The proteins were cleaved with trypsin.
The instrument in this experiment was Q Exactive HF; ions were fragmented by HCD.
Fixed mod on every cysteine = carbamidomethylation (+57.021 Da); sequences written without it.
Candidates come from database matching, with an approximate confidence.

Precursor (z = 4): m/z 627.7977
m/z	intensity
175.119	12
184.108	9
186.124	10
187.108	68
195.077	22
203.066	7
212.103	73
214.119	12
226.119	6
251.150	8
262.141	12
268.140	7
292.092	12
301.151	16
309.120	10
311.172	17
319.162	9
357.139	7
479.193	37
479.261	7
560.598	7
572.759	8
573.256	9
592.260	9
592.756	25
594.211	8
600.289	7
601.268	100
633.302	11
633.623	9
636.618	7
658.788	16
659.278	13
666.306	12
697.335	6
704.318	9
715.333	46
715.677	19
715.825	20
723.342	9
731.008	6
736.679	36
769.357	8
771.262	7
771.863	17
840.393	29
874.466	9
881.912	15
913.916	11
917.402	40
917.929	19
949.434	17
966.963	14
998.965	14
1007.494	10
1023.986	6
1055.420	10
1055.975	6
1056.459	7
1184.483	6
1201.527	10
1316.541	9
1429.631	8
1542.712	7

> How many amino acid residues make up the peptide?
It contains 22 residues.

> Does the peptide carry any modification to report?
Affirmative: oxidation on M8.

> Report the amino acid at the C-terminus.
Lysine, K.

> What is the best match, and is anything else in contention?
- SVNPNVAM[Oxidation]HLIDQRPPEDCGDK - secure, 99%

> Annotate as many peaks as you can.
[(262.141, "y2"), (319.162, "y3"), (479.193, "y4"), (594.211, "y5"), (1201.527, "y10"), (601.268, "y10^2+"), (1316.541, "y11"), (658.788, "y11^2+"), (1429.631, "y12"), (715.333, "y12^2+"), (1542.712, "y13"), (771.863, "y13^2+"), (840.393, "y14^2+"), (560.598, "y14^3+"), (913.916, "y15^2+"), (949.434, "y16^2+"), (998.965, "y17^2+"), (666.306, "y17^3+"), (1055.975, "y18^2+"), (704.318, "y18^3+"), (736.679, "y19^3+"), (187.108, "b2"), (301.151, "b3"), (1056.459, "y9-17"), (1184.483, "y10-17"), (592.260, "y10-18^2+"), (592.756, "y10-17^2+"), (881.912, "y15-64^2+"), (966.963, "y17-64^2+"), (1023.986, "y18-64^2+"), (184.108, "internal NP-28"), (186.124, "internal VN-28"), (212.103, "internal NP"), (214.119, "internal VN"), (251.150, "internal HL"), (311.172, "internal VNP"), (479.261, "internal HLID")]

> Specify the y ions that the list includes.
y2, y3, y4, y5, y10, y11, y12, y13, y14, y15, y16, y17, y18 and y19.

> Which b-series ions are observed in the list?
b2 and b3.

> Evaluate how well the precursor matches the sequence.
From the calculated m/z, 627.7956, an error of +3.3 ppm follows.

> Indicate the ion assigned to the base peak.
That's y10^2+ at m/z 601.268, in other words the last 10 residues (QRPPEDCGDK), charge 2+.